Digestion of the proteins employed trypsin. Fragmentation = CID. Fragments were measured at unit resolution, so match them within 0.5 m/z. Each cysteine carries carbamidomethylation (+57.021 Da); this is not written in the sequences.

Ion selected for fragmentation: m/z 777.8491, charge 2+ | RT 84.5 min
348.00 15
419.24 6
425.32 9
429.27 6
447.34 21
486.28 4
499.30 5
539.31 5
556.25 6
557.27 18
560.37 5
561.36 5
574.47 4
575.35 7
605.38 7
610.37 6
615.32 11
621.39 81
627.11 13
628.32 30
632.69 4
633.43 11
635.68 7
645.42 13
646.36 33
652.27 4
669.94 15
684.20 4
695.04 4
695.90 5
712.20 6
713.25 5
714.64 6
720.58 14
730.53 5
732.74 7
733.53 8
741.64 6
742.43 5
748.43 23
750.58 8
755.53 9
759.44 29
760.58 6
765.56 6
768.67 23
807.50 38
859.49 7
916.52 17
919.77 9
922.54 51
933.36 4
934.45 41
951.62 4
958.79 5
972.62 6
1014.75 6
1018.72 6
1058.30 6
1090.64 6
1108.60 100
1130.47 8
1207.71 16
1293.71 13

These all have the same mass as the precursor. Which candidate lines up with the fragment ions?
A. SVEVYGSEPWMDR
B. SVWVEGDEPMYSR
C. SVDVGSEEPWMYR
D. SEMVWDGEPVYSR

Answer: D

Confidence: very strong, 99%
Fragment assignments: 425.32 = y3, 621.39 = y5, 750.58 = y6, 807.50 = y7, 922.54 = y8, 1108.60 = y9, 1207.71 = y10, 669.94 = y11^2+, 447.34 = b4, 633.43 = b5, 748.43 = b6, 934.45 = b8, 1130.47 = b10, 1293.71 = b11, 733.53 = y6-17, 1090.64 = y9-18, 429.27 = b4-18, 615.32 = b5-18, 730.53 = b6-18, 916.52 = b8-18, 419.24 = a4, 605.38 = a5